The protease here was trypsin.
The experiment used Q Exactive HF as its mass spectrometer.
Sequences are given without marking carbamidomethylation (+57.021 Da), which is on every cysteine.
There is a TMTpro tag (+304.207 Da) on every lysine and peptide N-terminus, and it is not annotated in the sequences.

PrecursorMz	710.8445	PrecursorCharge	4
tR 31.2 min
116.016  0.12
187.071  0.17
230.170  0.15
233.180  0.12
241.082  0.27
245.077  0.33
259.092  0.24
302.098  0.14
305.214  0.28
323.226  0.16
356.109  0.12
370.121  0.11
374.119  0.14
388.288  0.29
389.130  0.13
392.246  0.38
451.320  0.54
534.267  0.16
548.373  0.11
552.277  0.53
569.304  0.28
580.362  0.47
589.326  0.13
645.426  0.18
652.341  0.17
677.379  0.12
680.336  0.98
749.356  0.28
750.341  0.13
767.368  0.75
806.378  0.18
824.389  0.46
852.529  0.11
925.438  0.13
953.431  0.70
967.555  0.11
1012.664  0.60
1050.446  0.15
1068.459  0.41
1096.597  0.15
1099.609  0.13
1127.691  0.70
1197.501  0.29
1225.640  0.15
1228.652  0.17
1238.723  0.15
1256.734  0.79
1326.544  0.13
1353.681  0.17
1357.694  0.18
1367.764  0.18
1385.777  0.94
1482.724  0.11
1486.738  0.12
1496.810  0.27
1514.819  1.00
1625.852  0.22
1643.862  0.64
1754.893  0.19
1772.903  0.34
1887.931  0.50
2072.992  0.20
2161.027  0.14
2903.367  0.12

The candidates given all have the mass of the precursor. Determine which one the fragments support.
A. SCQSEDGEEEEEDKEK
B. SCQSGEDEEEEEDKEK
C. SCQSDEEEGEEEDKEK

The answer is B. Matching the b and y ions to the spectrum gives 17 for A, 20 for B and 13 for C.

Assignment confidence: 99%
Annotation:
ion	m/z
int GE	187.071
int EE-H2O	241.082
int ED	245.077
int EE	259.092
int GED	302.098
whole tag	305.214
int EDE-H2O	356.109
int EDE	374.119
int SGED	389.130
b1+	392.246
y1+	451.320
b2-H2O+	534.267
b2+	552.277
y2+	580.362
a3+	652.341
int EDK	677.379
b3+	680.336
b4-H2O+	749.356
b4-NH3+	750.341
b4+	767.368
b5-H2O+	806.378
b5+	824.389
a6+	925.438
b6+	953.431
y3+	1012.664
b7-H2O+	1050.446
b7+	1068.459
y4+	1127.691
b8+	1197.501
y5-H2O+	1238.723
y5+	1256.734
b9+	1326.544
y6-H2O+	1367.764
y6+	1385.777
y7-H2O+	1496.810
y7+	1514.819
y8-H2O+	1625.852
y8+	1643.862
y9-H2O+	1754.893
y9+	1772.903
y10+	1887.931
y13+	2161.027